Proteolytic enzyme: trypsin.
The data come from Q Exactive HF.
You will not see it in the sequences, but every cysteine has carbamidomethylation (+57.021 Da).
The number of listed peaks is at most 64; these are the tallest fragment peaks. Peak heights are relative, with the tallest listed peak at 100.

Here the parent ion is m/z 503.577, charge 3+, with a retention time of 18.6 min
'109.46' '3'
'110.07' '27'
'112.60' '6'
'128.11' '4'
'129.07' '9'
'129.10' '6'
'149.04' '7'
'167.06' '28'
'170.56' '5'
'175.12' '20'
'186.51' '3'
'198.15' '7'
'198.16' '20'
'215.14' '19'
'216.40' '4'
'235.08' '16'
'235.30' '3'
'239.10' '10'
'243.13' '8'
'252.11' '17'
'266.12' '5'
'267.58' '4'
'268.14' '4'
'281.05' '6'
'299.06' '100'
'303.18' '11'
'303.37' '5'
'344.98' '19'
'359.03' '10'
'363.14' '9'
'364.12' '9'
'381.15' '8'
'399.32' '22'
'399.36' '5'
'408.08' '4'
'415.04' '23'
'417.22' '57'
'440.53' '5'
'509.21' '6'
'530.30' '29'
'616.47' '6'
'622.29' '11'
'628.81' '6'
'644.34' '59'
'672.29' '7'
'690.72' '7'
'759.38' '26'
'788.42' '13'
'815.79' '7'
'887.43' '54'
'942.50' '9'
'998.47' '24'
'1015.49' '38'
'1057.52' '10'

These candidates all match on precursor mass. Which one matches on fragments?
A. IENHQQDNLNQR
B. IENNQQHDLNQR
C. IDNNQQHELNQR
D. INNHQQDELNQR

Best fit: A

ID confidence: confident
Fragment assignments: immonium H = 110.07, y1 = 175.12, a2 = 215.14, b2 = 243.13, internal-NH = 252.11, internal-HQ = 266.12, y2 = 303.18, internal-ENH-H2O = 363.14, internal-ENH = 381.15, y3 = 417.22, internal-ENHQ = 509.21, y4 = 530.30, b5 = 622.29, y5 = 644.34, y6 = 759.38, y7 = 887.43, y8-NH3 = 998.47, y8 = 1015.49